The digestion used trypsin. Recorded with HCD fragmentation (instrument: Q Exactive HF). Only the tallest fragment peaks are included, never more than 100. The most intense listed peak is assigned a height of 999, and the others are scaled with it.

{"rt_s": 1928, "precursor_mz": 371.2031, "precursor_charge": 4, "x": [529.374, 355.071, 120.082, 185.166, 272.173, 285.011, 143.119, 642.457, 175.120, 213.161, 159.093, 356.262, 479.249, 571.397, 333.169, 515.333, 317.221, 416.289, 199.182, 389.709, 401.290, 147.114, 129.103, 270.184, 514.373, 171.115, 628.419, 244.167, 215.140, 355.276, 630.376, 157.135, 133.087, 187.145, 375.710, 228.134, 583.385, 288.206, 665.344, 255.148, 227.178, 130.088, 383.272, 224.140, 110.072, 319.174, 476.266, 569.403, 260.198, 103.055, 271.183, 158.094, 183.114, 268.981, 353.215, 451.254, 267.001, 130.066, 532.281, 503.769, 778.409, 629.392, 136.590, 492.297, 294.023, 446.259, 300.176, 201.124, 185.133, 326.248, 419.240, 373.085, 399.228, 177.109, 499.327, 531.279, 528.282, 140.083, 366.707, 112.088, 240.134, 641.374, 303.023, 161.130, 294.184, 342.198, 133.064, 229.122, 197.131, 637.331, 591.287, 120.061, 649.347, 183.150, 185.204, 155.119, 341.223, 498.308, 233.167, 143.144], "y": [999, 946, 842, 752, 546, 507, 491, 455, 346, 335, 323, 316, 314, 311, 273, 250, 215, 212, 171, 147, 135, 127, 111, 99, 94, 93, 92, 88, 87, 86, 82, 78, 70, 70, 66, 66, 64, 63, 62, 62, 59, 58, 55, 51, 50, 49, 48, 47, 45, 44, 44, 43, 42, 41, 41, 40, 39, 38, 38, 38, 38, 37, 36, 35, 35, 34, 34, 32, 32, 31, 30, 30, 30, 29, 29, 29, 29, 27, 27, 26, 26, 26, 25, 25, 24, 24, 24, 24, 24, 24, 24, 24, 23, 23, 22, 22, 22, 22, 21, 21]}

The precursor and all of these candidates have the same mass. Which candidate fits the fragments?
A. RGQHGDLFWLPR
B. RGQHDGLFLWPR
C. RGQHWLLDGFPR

C fits best.

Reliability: firm, 99%
Annotated peaks: 120.082 F immonium; 272.173 y_2; 175.120 y_1; 159.093 W immonium; 479.249 b_4; 333.169 b_5 2+; 389.709 b_6 2+; 255.148 y_2-NH3; 110.072 H immonium; 476.266 y_4; 158.094 y_1-NH3; 451.254 a_4; 532.281 b_9 2+; 503.769 b_8 2+; 778.409 b_6; 136.590 y_2 2+; 446.259 b_7 2+; 419.240 y_3; 399.228 int. LLDG; 528.282 int. WLLD; 112.088 R-NH3 immonium; 591.287 y_5